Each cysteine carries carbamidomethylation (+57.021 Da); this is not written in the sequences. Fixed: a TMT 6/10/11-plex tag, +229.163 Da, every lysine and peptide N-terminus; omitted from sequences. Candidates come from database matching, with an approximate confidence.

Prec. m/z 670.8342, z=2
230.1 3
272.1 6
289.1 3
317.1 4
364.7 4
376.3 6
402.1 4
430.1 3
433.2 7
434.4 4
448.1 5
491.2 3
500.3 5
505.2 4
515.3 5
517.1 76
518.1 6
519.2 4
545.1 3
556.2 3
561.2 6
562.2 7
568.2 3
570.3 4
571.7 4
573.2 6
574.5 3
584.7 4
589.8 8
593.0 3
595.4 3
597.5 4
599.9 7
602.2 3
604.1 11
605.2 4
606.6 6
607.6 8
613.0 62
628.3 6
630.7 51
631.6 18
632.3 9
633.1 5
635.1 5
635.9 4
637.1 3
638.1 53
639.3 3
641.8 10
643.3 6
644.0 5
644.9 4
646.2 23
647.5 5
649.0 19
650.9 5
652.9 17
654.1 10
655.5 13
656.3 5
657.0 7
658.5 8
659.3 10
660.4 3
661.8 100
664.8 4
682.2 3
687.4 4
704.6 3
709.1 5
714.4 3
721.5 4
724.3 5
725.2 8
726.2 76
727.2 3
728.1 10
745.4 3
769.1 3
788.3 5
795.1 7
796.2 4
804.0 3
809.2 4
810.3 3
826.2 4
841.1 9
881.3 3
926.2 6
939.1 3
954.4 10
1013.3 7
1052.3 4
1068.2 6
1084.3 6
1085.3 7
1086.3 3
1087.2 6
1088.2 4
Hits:
* SMS(ph)PNLLNR 99%
Modifications: phosphorylation on S3 | Molecular formula: C50[13C]4H95N15[15N]O19PS | Calculated monoisotopic mass: 1339.6522 Da | Error: +1.2 ppm | Share of listed intensity explained: 30% | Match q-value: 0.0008 | Observed mass: 1339.654 Da | Residues the ladder does not order: M2-S3, P4-N5, L7-R9
Fragment matches: 317.1 is b1; 402.1 is y3; 515.3 is y4; 517.1 is b3-H3PO4; 518.1 is b3-H3PO4 13C; 661.8 is prec-H2O^2+; 726.2 is y6; 727.2 is y6 13C; 954.4 is b7-H3PO4

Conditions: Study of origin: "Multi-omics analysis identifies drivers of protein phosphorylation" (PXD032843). Taxonomy: Mus musculus. Experimental condition: strain: Collaborative Cross strains (mixed in multiplex); material: liver; treatment: fasted 6 hours; extract: Fe-NTA phosphopeptide enrichment; multiplexed samples: male and female mice of 58 Collaborative Cross strains plus pooled reference. Digest: trypsin. Frag. method: CID. MS2 resolution: low (0.5 m/z tolerance).